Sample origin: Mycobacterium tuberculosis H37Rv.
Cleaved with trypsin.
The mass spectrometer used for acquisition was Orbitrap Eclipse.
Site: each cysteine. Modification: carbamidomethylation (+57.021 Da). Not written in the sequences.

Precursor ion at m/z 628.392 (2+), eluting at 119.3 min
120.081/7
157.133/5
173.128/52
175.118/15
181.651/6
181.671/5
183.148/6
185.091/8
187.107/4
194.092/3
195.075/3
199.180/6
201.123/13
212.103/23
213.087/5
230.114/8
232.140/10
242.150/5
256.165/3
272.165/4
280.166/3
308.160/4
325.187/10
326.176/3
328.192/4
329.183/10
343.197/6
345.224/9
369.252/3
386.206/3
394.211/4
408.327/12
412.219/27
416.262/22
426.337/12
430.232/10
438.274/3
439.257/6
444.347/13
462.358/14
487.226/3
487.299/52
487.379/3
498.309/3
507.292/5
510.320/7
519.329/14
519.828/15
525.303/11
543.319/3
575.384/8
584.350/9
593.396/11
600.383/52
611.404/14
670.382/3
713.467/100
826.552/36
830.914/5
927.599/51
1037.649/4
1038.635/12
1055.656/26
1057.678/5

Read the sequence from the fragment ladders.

Neutral precursor mass: 1254.769 Da, from m/z 628.392 at charge 2+.

y series, read from the C-terminus, starting from water plus a proton (19.018):
y1 175.118: +156.100 = R
y2 232.140: +57.022 = G
y3 345.224: +113.084 = L/I
y4 416.262: +71.038 = A
y5 487.299: +71.037 = A
y6 600.383: +113.084 = L/I
y7 713.467: +113.084 = L/I
y8 826.552: +113.085 = L/I
y9 927.599: +101.047 = T
y10 1055.656: +128.057 = Q
Delta (MH+ - last y): 200.12 = possibly L/I + S, or T + V (order not shown)

b ions, from the N-terminus, starting at a proton (1.007):
b2 201.123: +200.116 = possibly L/I + S, or T + V (order not shown)
b3 329.183: +128.060 = Q
b4 430.232: +101.049 = T
b5 543.319: +113.087 = L/I

That gives <gap 200.116>QTLLLAALGR; these steps do not settle the rest. L is written for L/I.

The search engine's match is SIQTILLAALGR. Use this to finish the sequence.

The gap of 200.116 is SI, calculated 200.116.
Whole peptide: calculated 1254.766 Da, measured 1254.769.

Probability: 0.99
Peak labels:
ion	m/z
y1	175.118
y2	232.140
y3	345.224
y4	416.262
y5	487.299
y6	600.383
y7	713.467
y8	826.552
y9	927.599
y10	1055.656
b2	201.123
b3	329.183
b4	430.232
b5	543.319
y10-18	1037.649
y10-17	1038.635
y10-18(2+)	519.329
b4-18	412.219
b5-18	525.303
a2	173.128
int. QT-18	212.103
int. QT	230.114
int. IQ	242.150
int. LAA	256.165
int. IQT-18	325.187
int. IQT	343.197
int. LLAA	369.252
y10-18(2+) isotope	519.828